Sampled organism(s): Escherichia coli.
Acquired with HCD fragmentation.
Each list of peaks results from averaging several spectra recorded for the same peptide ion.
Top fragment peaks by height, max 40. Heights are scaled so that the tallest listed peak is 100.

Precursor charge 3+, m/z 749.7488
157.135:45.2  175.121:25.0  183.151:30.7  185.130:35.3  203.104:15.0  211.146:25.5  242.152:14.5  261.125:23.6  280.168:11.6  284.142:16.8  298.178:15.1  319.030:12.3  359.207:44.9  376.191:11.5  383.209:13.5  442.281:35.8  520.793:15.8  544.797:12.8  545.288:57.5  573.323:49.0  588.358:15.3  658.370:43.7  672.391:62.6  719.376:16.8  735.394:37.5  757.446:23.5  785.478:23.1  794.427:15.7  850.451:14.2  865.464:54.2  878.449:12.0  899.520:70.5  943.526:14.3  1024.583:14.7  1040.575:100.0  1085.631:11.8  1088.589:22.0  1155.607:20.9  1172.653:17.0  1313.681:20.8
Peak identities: 175.12 is y1, 242.15 is internal GIA, 280.17 is internal PLS-H2O, 298.18 is internal PLS, 442.28 is y4, 573.32 is y5, 672.39 is y6, 785.48 is y7, 794.43 is b7, 865.46 is b8, 899.52 is y8, 1085.63 is y10, 1172.65 is y11
Candidates, best first:
1) NYKGIAFAPLSSVNLVMPVAR, 99%
Chemical formula: C103H167N27O27S
Theoretical neutral mass: 2246.2245 Da
Protein: D-allose-binding periplasmic protein (alsB, P39265)
Protein's organism: Escherichia coli
Order not fixed by the main ion series: N1-F7, P9-L10, S12-V13, P18-A20